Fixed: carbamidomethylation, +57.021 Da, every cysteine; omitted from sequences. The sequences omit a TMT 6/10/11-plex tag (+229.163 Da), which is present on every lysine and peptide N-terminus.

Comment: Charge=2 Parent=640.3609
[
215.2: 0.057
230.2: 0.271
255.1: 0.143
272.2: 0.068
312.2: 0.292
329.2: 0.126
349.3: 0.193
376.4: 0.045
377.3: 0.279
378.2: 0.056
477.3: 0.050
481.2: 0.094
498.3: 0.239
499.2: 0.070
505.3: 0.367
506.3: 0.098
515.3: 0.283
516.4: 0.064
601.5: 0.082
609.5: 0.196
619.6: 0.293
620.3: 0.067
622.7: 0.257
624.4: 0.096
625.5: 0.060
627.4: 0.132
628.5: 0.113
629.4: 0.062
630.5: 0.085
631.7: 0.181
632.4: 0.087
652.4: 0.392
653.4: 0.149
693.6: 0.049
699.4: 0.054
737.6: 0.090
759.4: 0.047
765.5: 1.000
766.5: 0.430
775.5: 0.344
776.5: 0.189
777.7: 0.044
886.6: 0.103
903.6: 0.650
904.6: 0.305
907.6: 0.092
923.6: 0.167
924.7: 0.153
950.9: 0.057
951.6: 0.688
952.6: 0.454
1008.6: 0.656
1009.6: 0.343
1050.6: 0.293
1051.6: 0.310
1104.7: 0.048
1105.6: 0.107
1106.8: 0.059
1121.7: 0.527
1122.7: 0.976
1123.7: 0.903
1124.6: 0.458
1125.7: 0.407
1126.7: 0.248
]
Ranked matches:
#1 FQFLWGPR: 0.99
Modified residues: only the fixed ones; Monoisotopic mass: 1278.7076 Da; Explained intensity: 56%; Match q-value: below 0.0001; Source protein: Melanoma-associated antigen B2 (MAGEB2, O15479); Organism: Homo sapiens
Fragment matches: 272.2 = y2; 312.2 = y3-NH3; 329.2 = y3; 349.3 = a1; 377.3 = b1; 378.2 = b1 isotope; 477.3 = a2; 498.3 = y4-NH3; 499.2 = y4-NH3 isotope; 505.3 = b2; 506.3 = b2 isotope; 515.3 = y4; 516.4 = y4 isotope; 624.4 = a3; 631.7 = prec-H2O(2+); 652.4 = b3; 653.4 = b3 isotope; 765.5 = b4; 766.5 = b4 isotope; 775.5 = y6; 776.5 = y6 isotope; 886.6 = y7-NH3; 903.6 = y7; 904.6 = y7 isotope; 923.6 = a5; 951.6 = b5; 952.6 = b5 isotope; 1008.6 = b6; 1009.6 = b6 isotope; 1105.6 = b7; 1106.8 = b7 isotope

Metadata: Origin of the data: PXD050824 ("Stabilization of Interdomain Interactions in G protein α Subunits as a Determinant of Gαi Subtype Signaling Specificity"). Sample origin: Homo sapiens. The sample was digested using trypsin. Precursors were fragmented using CID; instrument: Orbitrap Fusion. Fragment tolerance: 0.5 m/z.